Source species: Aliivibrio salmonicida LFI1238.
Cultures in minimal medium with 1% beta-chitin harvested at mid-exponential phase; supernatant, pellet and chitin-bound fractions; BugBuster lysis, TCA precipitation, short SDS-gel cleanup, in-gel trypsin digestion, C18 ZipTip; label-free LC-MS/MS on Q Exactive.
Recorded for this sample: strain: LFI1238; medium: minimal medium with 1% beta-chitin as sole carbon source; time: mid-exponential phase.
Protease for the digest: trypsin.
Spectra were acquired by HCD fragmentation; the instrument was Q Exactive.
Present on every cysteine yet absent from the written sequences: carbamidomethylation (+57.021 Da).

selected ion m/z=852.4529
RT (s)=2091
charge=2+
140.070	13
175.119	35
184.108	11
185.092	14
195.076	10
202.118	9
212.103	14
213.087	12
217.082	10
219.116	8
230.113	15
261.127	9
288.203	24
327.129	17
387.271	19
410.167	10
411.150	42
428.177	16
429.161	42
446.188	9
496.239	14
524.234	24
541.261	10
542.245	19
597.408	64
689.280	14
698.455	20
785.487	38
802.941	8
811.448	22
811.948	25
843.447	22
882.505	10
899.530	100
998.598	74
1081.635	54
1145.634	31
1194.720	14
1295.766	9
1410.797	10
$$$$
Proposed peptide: QTDTLM[+15.9949]VNSTPIVIR
Posterior probability: 99%
Other possibilities: nothing close
Elemental formula: C72H126N20O25S; Calculated monoisotopic mass: 1702.8924 Da; Matched intensity: 78%; Bond coverage: 11 of 14; Protein: Exported protein (VSAL_I2192, B6EIK7); Residues: 91-105; Measured neutral mass: 1702.891 Da; Residues the ladder does not order: Q1-T2, D3-T4, P11-I12
Marked peaks: {"y8+": 899.530, "y9+": 998.598, "y5+": 597.408, "y10-CH4SO+": 1081.635, "b4-NH3+": 429.161, "y7+": 785.487, "y1+": 175.119, "y10+": 1145.634, "y2+": 288.203, "parent-H2O++": 843.447, "y6+": 698.455, "y3+": 387.271, "b5-NH3+": 542.245, "b3-H2O+": 327.129, "b4-H2O+": 428.177, "b2+": 230.113, "b2-H2O+": 212.103, "y11-CH4SO+": 1194.720, "b6-NH3+": 689.280, "b2-NH3+": 213.087, "b5-H2O+": 541.261, "y13-CH4SO+": 1410.797, "y8-NH3+": 882.505, "internal TD": 217.082, "b4+": 446.188, "a2+": 202.118, "internal LM[+15.9949]": 261.127, "y12-CH4SO+": 1295.766}